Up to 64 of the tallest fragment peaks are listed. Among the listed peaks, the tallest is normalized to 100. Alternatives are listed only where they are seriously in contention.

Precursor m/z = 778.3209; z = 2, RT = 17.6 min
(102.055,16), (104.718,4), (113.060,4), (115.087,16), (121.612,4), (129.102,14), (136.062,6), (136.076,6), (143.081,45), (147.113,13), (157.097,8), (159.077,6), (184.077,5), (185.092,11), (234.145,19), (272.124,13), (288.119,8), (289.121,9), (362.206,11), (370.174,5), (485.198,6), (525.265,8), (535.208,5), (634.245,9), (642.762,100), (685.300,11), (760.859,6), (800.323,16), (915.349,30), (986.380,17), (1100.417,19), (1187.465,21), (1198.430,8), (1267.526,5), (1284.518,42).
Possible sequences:
1) AAEPSNADDC(cam)YQSK (very high, 99%)
Molecular formula: C62H94N18O27S | Monoisotopic mass: 1554.6257 Da | Precursor mass error: +1.0 ppm | Matched intensity: 83% | Bond coverage: 11 of 13 | Protein: Serine racemase (SRR, Q9GZT4) | Position in protein: 208-221 | Species: Homo sapiens | Neutral mass: 1554.627 Da | Specificity: one end was not made by the enzyme | Order taken from the database: S5-N6
Fragment matches: 102.055 -> imm(E), 115.087 -> a2, 129.102 -> y1-H2O, 136.076 -> imm(Y), 143.081 -> b2, 147.113 -> y1, 157.097 -> int. PS-CO, 185.092 -> int. PS, 234.145 -> y2, 272.124 -> b3, 362.206 -> y3, 370.174 -> int. PSNA, 485.198 -> int. PSNAD, 525.265 -> y4, 634.245 -> y11-NH3++, 642.762 -> y11++, 685.300 -> y5, 800.323 -> y6, 915.349 -> y7, 986.380 -> y8, 1187.465 -> y10, 1284.518 -> y11

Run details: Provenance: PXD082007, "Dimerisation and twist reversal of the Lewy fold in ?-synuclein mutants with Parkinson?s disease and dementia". The analysed material came from Homo sapiens. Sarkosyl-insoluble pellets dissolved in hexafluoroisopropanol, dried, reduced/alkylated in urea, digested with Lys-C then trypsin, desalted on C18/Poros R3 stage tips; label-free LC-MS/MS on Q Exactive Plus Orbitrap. Experimental condition: material: brain; extract: sarkosyl-insoluble fraction; method: label-free LC-MS/MS, Q Exactive Plus. Digested with trypsin. Note that fragmentation was by HCD.